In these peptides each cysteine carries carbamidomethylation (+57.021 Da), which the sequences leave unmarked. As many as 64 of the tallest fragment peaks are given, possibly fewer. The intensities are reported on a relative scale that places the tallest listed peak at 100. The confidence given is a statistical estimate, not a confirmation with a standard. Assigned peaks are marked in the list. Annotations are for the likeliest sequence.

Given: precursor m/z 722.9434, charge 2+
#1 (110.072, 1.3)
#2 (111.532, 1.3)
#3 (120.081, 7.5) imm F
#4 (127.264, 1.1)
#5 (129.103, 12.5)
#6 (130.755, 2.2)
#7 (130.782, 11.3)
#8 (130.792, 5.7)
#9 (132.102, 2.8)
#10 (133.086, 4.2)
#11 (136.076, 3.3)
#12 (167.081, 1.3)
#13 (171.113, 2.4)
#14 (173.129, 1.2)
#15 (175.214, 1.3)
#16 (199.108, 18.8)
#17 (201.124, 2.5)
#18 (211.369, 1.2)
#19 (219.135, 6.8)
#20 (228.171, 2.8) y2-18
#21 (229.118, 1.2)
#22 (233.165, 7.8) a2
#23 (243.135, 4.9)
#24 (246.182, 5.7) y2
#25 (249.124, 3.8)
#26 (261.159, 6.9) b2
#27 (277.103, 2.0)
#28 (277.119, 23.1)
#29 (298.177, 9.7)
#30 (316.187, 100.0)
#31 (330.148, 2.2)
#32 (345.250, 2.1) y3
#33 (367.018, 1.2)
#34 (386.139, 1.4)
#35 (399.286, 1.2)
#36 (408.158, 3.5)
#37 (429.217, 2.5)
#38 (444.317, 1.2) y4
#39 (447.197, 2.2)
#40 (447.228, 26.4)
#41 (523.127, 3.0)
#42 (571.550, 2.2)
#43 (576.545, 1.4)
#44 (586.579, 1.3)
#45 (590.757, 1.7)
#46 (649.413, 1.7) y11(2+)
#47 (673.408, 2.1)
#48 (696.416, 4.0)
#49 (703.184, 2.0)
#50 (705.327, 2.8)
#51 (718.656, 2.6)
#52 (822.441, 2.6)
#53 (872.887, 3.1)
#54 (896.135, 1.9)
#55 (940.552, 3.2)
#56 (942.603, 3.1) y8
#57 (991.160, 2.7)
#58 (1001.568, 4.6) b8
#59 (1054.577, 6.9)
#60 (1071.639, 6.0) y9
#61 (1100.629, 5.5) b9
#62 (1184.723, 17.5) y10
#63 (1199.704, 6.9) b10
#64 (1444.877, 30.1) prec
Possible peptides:
1) FLIEEQKIVVKV	99%
Elemental formula: C69H117N15O18 | Calculated monoisotopic mass: 1443.8701 Da | Precursor error: +1.5 ppm | Explained intensity: 26% | Backbone bonds with an ion: 7 of 11 | Protein match: Large ribosomal subunit protein eL34 (RPL34, P49207) | Residues: 95-106 | Order not fixed by the main ion series: E5-I8, K11-V12

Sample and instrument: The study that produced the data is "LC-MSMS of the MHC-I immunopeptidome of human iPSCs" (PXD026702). In terms of species, the sample is from Homo sapiens. The sample: strain: hiPSC22; material: cells; treatment: interferon gamma; dose: 40 ng/mL; time: 72 hours; extract: MHC class I immunoprecipitation (W6/32). These are peptides measured without any protease digest. Which instrument? Q Exactive HF.